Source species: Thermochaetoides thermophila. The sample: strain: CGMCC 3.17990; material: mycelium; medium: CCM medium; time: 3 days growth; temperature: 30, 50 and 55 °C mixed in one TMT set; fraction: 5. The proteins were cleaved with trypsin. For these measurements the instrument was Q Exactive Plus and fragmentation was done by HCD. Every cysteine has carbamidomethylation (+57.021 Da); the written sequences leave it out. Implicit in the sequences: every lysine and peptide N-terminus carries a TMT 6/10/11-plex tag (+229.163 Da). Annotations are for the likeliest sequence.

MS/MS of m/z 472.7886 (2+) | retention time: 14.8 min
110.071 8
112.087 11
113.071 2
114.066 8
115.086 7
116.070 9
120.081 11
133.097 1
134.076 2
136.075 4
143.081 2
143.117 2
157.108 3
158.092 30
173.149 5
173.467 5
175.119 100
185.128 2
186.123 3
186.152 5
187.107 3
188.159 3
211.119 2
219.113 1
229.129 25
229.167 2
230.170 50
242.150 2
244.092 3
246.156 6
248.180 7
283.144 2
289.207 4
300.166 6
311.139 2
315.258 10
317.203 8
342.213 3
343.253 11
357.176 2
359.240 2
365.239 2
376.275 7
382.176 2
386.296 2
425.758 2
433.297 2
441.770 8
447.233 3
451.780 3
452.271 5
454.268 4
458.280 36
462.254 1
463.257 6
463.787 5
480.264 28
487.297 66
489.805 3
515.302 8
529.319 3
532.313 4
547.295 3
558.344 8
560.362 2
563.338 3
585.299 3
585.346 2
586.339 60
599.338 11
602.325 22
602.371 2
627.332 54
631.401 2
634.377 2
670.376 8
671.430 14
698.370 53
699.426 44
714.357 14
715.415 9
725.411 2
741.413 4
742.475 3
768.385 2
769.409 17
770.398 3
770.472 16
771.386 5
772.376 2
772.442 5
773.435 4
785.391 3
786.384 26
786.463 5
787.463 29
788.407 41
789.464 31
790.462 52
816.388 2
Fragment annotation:
175.119 → y1 +R
246.156 → y2 +A
359.240 → y3 +L
487.297 → y5 +AG
602.325 → y6 +D
343.253 → b1 +I
458.280 → b2 +D
529.319 → b3 +A
586.339 → b4 +G
699.426 → b5 +L
157.108 → y1-H2O
158.092 → y1-NH3
229.129 → y2-NH3
342.213 → y3-NH3
585.299 → y6-NH3
315.258 → a1
558.344 → a4
671.430 → a5
463.787 → precursor-H2O++
242.150 → internal-AGL
244.092 → internal-DAG
357.176 → internal-DAGL
112.087 → imm. R-NH3
230.170 → whole tag
Top candidate: IDAGLAR
ID confidence: 0.98
Other contenders: none
Precursor error: -2.9 ppm | Matched intensity: 46% | Backbone bonds with an ion: 6 of 6 | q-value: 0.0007 | From protein: Putative GTPase activating protein (CTHT_0062480, G0SE54) | Stretches of unproven order: none